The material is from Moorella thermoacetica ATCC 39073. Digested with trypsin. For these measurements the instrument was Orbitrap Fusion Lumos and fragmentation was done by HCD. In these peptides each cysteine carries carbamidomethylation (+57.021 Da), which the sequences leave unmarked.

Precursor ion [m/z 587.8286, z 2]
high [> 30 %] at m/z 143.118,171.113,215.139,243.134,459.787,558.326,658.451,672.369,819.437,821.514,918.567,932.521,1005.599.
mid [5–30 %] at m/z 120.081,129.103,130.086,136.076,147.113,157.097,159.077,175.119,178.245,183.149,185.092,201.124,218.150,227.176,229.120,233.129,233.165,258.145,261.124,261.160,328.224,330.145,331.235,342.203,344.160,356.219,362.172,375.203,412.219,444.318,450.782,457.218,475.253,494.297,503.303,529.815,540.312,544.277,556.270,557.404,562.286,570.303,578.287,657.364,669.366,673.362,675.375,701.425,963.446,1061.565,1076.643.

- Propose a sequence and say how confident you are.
  LELFNPGGSIK
Posterior probability: 0.99

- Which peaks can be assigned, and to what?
  147.113,y1 +K
558.326,y6
672.369,y7 +N
819.437,y8 +F
932.521,y9 +L
1061.565,y10 +E
243.134,b2 +LE
356.219,b3 +L
129.103,y1-H2O
130.086,y1-NH3
540.312,y6-H2O
215.139,a2
328.224,a3
375.203,internal LFN
412.219,internal PGGSI
120.081,Imm-F
Looks chimeric with: VASPYTIILAK (2+, m/z 588.36): b2 171.113, y2 218.150, b3 258.145, y3 331.235, y4 444.318, y5 557.404, y6 658.451, y7 821.514, y8 918.567, y9 1005.599, y10 1076.643